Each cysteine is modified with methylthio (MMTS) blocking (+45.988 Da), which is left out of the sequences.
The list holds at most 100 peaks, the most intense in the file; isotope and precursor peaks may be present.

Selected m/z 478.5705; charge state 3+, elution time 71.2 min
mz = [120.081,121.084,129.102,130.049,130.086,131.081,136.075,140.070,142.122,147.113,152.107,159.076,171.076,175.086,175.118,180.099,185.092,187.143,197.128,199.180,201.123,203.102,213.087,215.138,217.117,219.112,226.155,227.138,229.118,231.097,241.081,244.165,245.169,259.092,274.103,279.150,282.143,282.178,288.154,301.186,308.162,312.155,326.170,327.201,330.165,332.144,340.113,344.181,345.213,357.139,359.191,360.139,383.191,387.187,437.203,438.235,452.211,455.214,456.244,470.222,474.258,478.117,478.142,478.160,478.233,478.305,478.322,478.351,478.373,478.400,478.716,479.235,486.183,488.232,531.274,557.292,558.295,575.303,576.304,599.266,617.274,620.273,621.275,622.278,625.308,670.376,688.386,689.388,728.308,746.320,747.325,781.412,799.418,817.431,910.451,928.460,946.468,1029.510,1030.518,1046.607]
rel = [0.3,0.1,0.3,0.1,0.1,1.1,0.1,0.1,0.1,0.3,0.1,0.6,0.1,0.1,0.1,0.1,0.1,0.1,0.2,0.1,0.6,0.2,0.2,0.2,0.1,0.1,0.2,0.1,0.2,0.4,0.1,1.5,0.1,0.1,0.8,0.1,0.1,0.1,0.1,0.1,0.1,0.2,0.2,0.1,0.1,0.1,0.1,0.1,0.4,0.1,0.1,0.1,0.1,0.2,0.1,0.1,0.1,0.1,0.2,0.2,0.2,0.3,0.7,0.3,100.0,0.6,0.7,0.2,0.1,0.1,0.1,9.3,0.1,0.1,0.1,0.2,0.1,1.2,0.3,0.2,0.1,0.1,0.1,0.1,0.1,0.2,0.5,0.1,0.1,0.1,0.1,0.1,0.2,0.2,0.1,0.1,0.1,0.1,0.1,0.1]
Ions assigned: y1-H2O (129.102), y1-NH3 (130.086), a2 (131.081), y1 (147.113), b2 (159.076), internal LT-CO (187.143), internal LT-H2O (197.128), internal TE-CO (203.102), internal TE-H2O (213.087), internal LT (215.138), y2-H2O (226.155), y2-NH3 (227.138), y4-NH3^2 (229.118), internal TE (231.097), internal EE-H2O (241.081), y2 (244.165), y2 M+1 (245.169), internal EE (259.092), b3 (274.103), y5-H2O^2 (279.150), y5^2 (288.154), internal DLT-H2O (312.155), internal LTE-H2O (326.170), y3-H2O (327.201), internal DLT (330.165), internal TET (332.144), internal LTE (344.181), y3 (345.213), a4 (359.191), internal TEE (360.139), b4 (387.187), y4-H2O (456.244), b5-H2O (470.222), y4 (474.258), b5 (488.232), y5-H2O (557.292), y5-H2O M+1 (558.295), y5 (575.303), y5 M+1 (576.304), b6-H2O (599.266), b6 (617.274), y6-H2O (670.376), y6 (688.386), y6 M+1 (689.388), b7-H2O (728.308), b7 (746.320), b7 M+1 (747.325), y7-H2O (799.418), y7 (817.431), y8-H2O (928.460), y8 (946.468), y9-H2O (1029.510), y9-H2O M+1 (1030.518)
Interpretation: SADLTEELTETPK
Posterior probability: 99%
Alternatives: none
Modified residues: none | Chemical formula: C60H100N14O26 | Error: -2.5 ppm | Matched intensity: 10% | Observed mass: 1432.690 Da

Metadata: Taxonomy: Marchantia polymorpha. Proteins were digested with trypsin. Acquisition details: instrument Orbitrap Exploris 480, fragmentation HCD.